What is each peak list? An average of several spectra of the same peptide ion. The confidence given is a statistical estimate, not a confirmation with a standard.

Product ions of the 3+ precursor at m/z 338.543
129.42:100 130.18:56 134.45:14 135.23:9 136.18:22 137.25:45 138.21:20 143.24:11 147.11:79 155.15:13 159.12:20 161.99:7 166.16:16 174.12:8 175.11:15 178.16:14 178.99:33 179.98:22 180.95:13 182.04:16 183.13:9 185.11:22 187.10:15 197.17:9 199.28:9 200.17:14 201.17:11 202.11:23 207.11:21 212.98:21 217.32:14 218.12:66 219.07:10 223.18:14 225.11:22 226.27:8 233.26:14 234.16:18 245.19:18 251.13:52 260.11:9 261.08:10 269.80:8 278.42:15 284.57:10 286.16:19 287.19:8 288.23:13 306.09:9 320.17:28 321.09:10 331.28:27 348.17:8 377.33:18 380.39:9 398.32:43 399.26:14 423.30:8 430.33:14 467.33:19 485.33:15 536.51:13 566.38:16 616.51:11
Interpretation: FLHSVVLAK
ID confidence: 99%
Close rivals: none in contention
Modified residues: none
Molecular formula: C49H80N12O11
Explained intensity: 23%
Order not shown by the fragments: F1-L2
Ion assignments: 147.11 -> y1, 218.12 -> y2, 261.08 -> b2, 331.28 -> y3, 377.33 -> y7++, 398.32 -> b3, 399.26 -> b3 isotope, 430.33 -> y4, 485.33 -> b4, 616.51 -> y6

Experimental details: The sample comes from Zea mays. The experiment used HCD for fragmentation. The fragment scans are low resolution (about ±0.5 m/z).